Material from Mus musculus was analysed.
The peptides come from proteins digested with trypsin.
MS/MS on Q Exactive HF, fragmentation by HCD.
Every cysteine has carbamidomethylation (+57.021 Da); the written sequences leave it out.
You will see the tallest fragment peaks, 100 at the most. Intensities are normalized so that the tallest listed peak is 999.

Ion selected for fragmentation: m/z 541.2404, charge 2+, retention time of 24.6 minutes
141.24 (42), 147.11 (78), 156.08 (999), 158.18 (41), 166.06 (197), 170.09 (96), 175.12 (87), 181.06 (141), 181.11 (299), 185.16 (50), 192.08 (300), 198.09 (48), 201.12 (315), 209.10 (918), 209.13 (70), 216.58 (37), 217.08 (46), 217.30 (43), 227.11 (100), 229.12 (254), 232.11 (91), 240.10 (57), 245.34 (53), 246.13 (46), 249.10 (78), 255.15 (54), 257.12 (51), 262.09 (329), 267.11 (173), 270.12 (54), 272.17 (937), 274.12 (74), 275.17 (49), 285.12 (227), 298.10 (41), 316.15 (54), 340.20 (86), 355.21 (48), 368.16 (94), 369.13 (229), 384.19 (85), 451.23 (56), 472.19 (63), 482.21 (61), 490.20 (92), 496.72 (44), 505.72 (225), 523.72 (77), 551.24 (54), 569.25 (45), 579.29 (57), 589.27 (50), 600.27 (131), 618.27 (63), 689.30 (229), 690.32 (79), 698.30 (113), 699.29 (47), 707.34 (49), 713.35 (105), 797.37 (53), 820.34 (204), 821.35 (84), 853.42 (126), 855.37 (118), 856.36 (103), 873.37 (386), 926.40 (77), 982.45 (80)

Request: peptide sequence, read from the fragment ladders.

With m/z 541.2404 and charge 2+, the precursor has a neutral mass of 1080.466 Da.

y series, reading in from the C-terminus, initial value water plus a proton (19.018):
y1 156.08: +137.06 = H
y2 285.12: +129.04 = E
y3 384.19: +99.07 = V
y5 600.27: +216.08 = possibly D + T, or E + S
y6 713.35: +113.08 = L/I
y7 873.37: +160.02 = C(+57.02)
Subtracting the last y ion from MH+: 208.10 = possibly A + H

The b series is read from the N-terminus and starts from a proton (1.007):
b2 209.10: +208.09 = possibly A + H
b3 369.13: +160.03 = C(+57.02)
b4 482.21: +113.08 = L/I
b5 569.25: +87.04 = S
b6 698.30: +129.05 = E
b7 797.37: +99.07 = V
b8 926.40: +129.03 = E
Step from the final b ion to the whole peptide (MH+ - H2O): 137.06 = H

Combined: [gap 208.09]CLSEVEH. These steps give only the mass of each gap. Mass does not tell L from I, so L stands for either.

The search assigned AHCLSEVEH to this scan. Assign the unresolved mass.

The gap of 208.09 is AH, calculated 208.096.
Its calculated mass is 1080.466 Da, and the precursor gives 1080.466.

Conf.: 0.99
Peak annotations: 156.08 = y1+, 209.10 = b2+, 873.37 = y7+, 201.12 = internal LS, 181.11 = a2+, 229.12 = internal EV, 369.13 = b3+, 285.12 = y2+, 505.72 = y8++, 267.11 = y2-H2O+, 600.27 = y5+, 855.37 = y7-H2O+, 698.30 = b6+, 713.35 = y6+, 490.20 = internal CLSE, 384.19 = y3+, 926.40 = b8+, 274.12 = internal CL, 482.21 = b4+, 551.24 = b5-H2O+, 316.15 = internal SEV, 797.37 = b7+, 257.12 = y4++, 246.13 = internal CL-CO, 217.08 = internal SE, 569.25 = b5+, 496.72 = y8-H2O++, 298.10 = internal HC